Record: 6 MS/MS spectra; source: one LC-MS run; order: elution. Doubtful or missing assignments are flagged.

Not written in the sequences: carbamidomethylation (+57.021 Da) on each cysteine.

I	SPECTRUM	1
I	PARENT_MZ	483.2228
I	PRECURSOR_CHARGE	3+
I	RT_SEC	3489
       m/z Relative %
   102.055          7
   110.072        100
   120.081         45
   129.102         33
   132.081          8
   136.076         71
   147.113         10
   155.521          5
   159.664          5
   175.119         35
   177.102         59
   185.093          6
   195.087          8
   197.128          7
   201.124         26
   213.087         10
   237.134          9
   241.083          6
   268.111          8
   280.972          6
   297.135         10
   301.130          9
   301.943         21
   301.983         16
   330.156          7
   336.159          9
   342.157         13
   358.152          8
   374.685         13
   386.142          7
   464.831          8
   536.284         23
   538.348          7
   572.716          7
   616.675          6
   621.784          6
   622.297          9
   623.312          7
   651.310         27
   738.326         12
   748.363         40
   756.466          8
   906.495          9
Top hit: unassigned
Precursor neutral mass: 1446.647 Da

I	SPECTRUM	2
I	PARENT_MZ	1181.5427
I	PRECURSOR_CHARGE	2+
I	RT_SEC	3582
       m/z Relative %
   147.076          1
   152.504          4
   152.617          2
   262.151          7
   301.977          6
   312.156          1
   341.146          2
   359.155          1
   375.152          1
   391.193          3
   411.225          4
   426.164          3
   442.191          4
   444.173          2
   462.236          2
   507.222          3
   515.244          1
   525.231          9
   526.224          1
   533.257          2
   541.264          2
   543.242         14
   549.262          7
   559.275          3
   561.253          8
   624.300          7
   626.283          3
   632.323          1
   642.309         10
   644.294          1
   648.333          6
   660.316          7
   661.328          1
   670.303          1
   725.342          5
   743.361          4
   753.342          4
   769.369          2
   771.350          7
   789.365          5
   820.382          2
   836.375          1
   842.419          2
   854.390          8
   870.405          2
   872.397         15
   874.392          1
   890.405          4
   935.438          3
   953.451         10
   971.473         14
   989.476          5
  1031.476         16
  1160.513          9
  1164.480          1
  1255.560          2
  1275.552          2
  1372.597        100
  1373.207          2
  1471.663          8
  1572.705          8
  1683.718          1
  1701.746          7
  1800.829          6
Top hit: unknown
Precursor neutral mass: 2361.071 Da

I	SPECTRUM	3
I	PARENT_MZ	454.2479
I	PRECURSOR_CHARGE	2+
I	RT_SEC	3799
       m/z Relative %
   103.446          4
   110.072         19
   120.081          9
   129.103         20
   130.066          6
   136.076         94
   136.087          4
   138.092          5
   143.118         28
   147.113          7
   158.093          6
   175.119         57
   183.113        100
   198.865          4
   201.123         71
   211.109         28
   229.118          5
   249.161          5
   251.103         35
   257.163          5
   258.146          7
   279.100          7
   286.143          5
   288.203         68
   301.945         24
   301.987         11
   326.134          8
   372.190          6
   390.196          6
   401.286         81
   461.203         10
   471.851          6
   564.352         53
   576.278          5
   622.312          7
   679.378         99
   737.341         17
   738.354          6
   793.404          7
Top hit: EVDYLLR (45%); alternatively EVDYLIR (45%)
Precursor neutral mass: 906.481 Da
Labelled peaks, assuming the first: 136.08 [Y immonium] | 158.09 [y1-17] | 175.12 [y1] | 201.12 [a2] | 211.11 [b2-18] | 229.12 [b2] | 251.10 [int DY-28] | 279.10 [int DY] | 288.20 [y2] | 326.13 [b3-18] | 401.29 [y3] | 564.35 [y4] | 679.38 [y5]

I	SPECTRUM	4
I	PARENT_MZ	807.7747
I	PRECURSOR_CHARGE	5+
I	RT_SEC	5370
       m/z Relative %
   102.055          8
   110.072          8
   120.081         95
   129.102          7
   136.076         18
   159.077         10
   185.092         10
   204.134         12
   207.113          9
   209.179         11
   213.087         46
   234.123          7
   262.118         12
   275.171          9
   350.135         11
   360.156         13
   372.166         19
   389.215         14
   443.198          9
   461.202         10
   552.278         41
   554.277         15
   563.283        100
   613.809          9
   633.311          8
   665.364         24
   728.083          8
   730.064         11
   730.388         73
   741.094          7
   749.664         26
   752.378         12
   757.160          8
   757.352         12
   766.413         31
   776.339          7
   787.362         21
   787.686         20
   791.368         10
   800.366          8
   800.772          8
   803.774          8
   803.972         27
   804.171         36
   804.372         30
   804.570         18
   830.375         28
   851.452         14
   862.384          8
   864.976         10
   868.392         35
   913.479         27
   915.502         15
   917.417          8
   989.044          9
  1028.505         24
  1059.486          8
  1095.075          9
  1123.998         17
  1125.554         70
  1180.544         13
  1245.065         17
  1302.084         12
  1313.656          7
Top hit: unassigned
Precursor neutral mass: 4033.837 Da

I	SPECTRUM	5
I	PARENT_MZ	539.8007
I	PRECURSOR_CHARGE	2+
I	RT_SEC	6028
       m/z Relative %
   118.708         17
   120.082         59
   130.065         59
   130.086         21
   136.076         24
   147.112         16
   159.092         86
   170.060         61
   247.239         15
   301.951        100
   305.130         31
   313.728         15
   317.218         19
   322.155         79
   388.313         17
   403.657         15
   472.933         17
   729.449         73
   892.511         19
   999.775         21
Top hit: WYLDIAGLK (90%)
Matched intensity: 44%; Precursor neutral mass: 1077.587 Da; Order not shown by the fragments: L3-A6, G7-L8
Labelled peaks: 130.09 [y1-17] | 136.08 [Y immonium] | 147.11 [y1] | 159.09 [W immonium] | 317.22 [y3] | 322.16 [a2] | 729.45 [y7] | 892.51 [y8]

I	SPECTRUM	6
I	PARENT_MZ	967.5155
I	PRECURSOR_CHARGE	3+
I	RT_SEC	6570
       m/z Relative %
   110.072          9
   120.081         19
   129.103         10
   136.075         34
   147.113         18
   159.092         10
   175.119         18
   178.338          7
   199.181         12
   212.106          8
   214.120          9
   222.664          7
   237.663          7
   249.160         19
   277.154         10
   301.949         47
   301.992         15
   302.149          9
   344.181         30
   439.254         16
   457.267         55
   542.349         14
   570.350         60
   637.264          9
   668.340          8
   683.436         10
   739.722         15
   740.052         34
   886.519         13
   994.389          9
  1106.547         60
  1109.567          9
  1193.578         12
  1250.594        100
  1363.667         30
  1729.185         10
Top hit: no peptide assigned
Precursor neutral mass: 2899.525 Da

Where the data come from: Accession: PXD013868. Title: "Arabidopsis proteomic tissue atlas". The sample was obtained from Arabidopsis thaliana. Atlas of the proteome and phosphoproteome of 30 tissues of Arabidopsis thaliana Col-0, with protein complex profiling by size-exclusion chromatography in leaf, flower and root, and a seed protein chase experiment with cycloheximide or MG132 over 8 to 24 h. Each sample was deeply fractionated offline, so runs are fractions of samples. Sample details: strain: Columbia-0; genotype: wild type. The protein sample was treated with trypsin for digestion. Instrument: Q Exactive HF; fragmentation: HCD.